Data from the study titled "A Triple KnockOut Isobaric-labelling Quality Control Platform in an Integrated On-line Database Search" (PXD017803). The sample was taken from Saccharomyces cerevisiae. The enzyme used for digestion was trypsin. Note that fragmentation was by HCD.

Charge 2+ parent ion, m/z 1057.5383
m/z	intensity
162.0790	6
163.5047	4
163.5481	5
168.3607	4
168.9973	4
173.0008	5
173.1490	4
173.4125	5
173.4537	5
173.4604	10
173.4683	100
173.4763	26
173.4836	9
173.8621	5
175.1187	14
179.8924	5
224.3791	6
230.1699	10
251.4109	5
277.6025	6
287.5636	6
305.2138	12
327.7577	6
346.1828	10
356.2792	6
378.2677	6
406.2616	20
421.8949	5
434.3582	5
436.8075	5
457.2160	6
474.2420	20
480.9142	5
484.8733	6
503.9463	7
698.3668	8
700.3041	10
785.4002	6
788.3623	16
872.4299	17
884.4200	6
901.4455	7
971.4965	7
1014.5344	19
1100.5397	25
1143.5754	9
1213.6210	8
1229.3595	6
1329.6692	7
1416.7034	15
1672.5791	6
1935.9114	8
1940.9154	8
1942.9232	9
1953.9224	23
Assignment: [iTRAQ8plex]-TYESSVEIIANEQGNR
Chance of being right: 99%
Runners-up: -
Formula: C82[13C]7H144N25[15N]O33 | Calculated monoisotopic mass: 2113.0594 Da | Precursor mass error: +1.2 ppm | Intensity explained: 42% | Backbone bonds with an ion: 11 of 15 | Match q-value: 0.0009 | Precursor neutral mass: 2113.062 Da | Termini: one end was not made by the enzyme | Order not shown by the fragments: Y2-E3, A10-E12, G14-N15
Matched peaks:
| m/z | ion |
|---|---|
| 175.1187 | y_1 |
| 346.1828 | y_3 |
| 474.2420 | y_4 |
| 788.3623 | y_7 |
| 901.4455 | y_8 |
| 1014.5344 | y_9 |
| 1143.5754 | y_10 |
| 1329.6692 | y_12 |
| 1416.7034 | y_13 |
| 406.2616 | b_1 |
| 698.3668 | b_3 |
| 785.4002 | b_4 |
| 872.4299 | b_5 |
| 971.4965 | b_6 |
| 1100.5397 | b_7 |
| 1213.6210 | b_8 |
| 457.2160 | y_4-NH3 |
| 700.3041 | y_6-NH3 |
| 884.4200 | y_8-NH3 |
| 378.2677 | a_1 |
| 305.2138 | tag ion |